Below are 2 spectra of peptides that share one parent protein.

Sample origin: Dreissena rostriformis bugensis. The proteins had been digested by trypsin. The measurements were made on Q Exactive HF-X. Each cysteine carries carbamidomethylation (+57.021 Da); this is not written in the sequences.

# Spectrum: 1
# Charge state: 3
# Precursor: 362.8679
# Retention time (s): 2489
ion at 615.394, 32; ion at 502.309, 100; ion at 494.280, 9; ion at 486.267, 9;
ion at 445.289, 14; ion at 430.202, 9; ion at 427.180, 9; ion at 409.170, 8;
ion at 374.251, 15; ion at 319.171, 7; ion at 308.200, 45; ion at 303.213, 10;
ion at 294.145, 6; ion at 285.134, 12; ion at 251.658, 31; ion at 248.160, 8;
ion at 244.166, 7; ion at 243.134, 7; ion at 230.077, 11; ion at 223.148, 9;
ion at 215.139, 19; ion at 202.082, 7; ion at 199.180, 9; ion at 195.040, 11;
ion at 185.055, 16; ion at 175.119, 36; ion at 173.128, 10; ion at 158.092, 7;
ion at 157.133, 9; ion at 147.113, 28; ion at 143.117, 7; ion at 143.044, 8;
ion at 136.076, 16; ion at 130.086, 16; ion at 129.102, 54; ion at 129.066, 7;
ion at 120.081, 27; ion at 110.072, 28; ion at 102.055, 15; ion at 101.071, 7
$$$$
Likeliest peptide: DNEIIGAAKR
Confidence in the match: very high, 99%
Alternative assignments: -
Peak annotations: 175.119 -> y1, 303.213 -> y2, 374.251 -> y3, 445.289 -> y4, 223.148 -> y4(2+), 502.309 -> y5, 251.658 -> y5(2+), 615.394 -> y6, 308.200 -> y6(2+), 230.077 -> b2, 158.092 -> y1-NH3, 202.082 -> a2, 101.071 -> int GA-CO, 129.066 -> int GA, 215.139 -> int EI-CO, 243.134 -> int EI, 102.055 -> imm(E)

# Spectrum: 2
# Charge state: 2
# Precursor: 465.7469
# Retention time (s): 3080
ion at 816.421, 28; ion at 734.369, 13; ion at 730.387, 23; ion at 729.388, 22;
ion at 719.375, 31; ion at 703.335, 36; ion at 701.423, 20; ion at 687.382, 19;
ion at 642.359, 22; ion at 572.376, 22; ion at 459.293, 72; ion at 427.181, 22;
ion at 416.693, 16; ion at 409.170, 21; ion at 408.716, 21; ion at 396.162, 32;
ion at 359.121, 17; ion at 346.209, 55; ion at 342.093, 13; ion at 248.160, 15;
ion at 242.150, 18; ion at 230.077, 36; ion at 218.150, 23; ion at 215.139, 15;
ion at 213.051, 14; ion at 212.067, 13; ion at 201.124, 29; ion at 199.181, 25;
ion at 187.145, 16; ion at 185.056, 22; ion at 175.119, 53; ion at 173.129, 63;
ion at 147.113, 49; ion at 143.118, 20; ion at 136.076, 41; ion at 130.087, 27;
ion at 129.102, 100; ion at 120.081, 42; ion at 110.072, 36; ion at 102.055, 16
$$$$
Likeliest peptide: DNEIIGAAK
Confidence in the match: very high, 99%
Alternative assignments: -
Peak annotations: 147.113 -> y1, 218.150 -> y2, 346.209 -> y4, 459.293 -> y5, 572.376 -> y6, 701.423 -> y7, 230.077 -> b2, 359.121 -> b3, 129.102 -> y1-H2O, 130.087 -> y1-NH3, 201.124 -> y2-NH3, 212.067 -> b2-H2O, 213.051 -> b2-NH3, 342.093 -> b3-NH3, 242.150 -> int IGA, 102.055 -> imm(E)

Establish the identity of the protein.
Vinculin (DPMN_012852, A0A9D4N7T8, Dreissena polymorpha).

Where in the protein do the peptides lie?
DNEIIGAAK (861-869), DNEIIGAAKR (861-870).

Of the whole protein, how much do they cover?
They account for 10 of the protein's 1009 residues (1%).